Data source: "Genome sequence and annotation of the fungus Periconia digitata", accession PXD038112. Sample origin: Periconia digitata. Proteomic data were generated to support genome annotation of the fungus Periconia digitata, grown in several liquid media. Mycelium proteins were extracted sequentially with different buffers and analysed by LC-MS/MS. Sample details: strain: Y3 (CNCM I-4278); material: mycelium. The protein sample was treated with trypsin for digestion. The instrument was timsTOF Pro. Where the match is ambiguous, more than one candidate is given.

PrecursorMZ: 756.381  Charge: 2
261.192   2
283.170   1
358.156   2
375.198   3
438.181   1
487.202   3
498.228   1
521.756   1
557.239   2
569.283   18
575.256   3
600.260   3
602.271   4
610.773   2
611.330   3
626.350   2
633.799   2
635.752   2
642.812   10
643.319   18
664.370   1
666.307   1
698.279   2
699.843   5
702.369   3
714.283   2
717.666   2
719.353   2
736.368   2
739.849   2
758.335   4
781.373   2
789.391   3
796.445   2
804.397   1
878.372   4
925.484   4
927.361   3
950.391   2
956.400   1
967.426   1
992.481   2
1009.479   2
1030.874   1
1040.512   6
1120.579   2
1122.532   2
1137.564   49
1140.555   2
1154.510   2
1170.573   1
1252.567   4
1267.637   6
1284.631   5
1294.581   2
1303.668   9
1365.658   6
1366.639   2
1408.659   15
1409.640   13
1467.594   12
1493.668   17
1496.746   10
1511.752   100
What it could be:
#1 LNFPDENHWVLK | 0.99
Modified residues: none
Elemental formula: C71H102N18O19
Theoretical neutral mass: 1510.7569 Da
Protein's organism: Periconia digitata
Observed mass: 1510.747 Da
Residues the ladder does not order: N7-H8, W9-V10
Assigned peaks:
b3	375.20
y9++	569.28
y10++	642.81
y11++	699.84
y6	796.45
y7	925.48
b8-NH3	950.39
b8	967.43
y8	1040.51
y9	1137.56
b10	1252.57
y10	1284.63
b11	1365.66
parent	1511.75